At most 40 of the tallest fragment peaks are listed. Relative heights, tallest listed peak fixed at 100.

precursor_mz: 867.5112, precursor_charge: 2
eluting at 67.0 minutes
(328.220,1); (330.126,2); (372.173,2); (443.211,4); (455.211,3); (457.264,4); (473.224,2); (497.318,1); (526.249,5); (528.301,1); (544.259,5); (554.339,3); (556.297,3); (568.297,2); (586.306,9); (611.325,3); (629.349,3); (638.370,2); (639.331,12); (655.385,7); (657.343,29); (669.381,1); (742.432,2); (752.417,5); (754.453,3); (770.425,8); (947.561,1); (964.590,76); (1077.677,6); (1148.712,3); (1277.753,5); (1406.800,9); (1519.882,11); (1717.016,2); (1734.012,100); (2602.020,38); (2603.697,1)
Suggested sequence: TIIEEAIPIVTGPKPR (0.99)
Chemical formula: C79H136N20O23
Monoisotopic mass: 1733.0087 Da
Error: -0.5 ppm
Bonds covered: 10 of 15
Observed mass: 1733.008 Da
Order not fixed by the main ion series: T1-I2, P8-I9, P13-R16
Explained peaks: b3 328.220 | int EEA 330.126 | int IEE 372.173 | int IEEA 443.211 | b4 457.264 | y4 497.318 | y5 554.339 | b5-H2O 568.297 | b5 586.306 | a6 629.349 | b6-H2O 639.331 | y6 655.385 | b6 657.343 | a7 742.432 | b7-H2O 752.417 | y7 754.453 | b7 770.425 | y9-NH3 947.561 | y9 964.590 | y10 1077.677 | y11 1148.712 | y12 1277.753 | y13 1406.800 | y14 1519.882 | precursor 1734.012

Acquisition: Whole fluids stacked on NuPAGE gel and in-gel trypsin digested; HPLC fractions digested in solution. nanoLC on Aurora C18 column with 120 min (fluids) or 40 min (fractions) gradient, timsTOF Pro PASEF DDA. The sample was digested using trypsin. The mass spectrometer was timsTOF Pro.